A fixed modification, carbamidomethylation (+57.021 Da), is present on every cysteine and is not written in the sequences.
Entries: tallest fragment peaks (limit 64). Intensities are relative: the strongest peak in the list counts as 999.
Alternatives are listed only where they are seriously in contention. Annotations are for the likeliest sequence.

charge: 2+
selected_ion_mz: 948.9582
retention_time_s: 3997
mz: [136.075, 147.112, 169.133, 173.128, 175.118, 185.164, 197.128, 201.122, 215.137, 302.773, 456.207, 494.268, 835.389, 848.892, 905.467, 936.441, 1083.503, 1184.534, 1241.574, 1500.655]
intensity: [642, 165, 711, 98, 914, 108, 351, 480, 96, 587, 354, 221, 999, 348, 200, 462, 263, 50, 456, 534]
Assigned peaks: y1 175.118; y4 494.268; y7 835.389; y8 936.441; y9 1083.503; y11 1241.574; y14 1500.655; y16 2+ 848.892; b2 201.122; a2 173.128; internal PV-CO 169.133; internal PV 197.128; internal PVGSD 456.207; imm. Y 136.075
Best candidate: SLPVGSDGTFTPEDYVGR
Estimated confidence: fairly confident
Competing matches: none
Mods: none | Chemical formula: C83H125N21O30 | Calculated mass: 1895.8901 Da | Share of listed intensity explained: 85% | Backbone bonds with an ion: 8 of 17 | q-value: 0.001 | Precursor neutral mass: 1895.902 Da | Order not fixed by the main ion series: S1-L2, P3-V4, G5-D7, G8-T9, P12-D14, Y15-G17

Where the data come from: Conditions of this sample: organism: Homo sapiens (ancient); material: dental calculus; extract: demineralized, SP3 protein extraction. The proteins were cleaved with trypsin. MS instrument: Q Exactive.